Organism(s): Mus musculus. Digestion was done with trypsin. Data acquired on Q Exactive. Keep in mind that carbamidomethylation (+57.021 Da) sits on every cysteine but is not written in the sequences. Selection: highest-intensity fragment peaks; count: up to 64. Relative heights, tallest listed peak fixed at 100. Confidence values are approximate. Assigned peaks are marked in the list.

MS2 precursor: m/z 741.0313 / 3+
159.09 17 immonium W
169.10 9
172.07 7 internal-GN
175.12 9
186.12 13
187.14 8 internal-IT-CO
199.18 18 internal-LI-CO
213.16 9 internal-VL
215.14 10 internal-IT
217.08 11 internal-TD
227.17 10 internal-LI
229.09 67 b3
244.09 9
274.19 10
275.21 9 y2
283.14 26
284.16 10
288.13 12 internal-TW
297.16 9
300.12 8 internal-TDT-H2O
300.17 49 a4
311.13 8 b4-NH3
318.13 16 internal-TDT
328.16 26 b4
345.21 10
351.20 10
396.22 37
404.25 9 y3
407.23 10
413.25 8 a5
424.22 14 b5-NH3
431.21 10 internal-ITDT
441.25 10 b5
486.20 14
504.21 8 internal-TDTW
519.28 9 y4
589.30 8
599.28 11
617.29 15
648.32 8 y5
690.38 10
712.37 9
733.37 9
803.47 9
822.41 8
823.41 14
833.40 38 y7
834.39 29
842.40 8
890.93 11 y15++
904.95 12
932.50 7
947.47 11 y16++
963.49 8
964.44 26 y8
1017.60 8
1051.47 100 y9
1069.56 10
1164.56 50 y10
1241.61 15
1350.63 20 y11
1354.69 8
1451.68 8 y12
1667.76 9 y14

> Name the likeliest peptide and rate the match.
GGNVLITDTWISMGQEDEKK
Probability: 99%